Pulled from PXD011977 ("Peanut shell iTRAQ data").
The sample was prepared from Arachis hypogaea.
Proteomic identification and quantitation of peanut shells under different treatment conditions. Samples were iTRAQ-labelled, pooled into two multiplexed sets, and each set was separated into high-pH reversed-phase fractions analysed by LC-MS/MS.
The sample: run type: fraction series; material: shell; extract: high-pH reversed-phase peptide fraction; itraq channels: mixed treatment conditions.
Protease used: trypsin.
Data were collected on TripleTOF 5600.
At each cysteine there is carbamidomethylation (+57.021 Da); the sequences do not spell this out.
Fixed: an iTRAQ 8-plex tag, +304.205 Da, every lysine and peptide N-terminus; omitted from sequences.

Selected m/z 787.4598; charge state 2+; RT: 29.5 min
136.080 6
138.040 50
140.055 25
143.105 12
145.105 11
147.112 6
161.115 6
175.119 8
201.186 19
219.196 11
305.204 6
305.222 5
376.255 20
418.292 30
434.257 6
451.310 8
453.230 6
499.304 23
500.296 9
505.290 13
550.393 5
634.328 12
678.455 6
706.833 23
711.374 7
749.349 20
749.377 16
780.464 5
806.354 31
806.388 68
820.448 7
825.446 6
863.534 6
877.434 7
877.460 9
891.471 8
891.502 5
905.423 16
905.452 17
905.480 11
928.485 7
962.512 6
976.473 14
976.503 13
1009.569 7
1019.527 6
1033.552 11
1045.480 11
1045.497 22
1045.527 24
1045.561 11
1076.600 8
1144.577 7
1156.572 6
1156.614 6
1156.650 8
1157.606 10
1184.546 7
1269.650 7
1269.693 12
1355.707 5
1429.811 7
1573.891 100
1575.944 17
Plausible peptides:
- LFLANPDLPNR [90%]
PTMs: only the fixed ones
Mass error: +7.6 ppm
Cleavages seen: 5 of 10
Neutral mass: 1572.905 Da
Stretches of unproven order: F2-L3, A4-N5, P6-D7, L8-N10
Interpreted peaks: 175.119 is y1; 418.292 is b1; 499.304 is y4; 678.455 is b3; 711.374 is y6; 863.534 is b5; 1156.614 is y10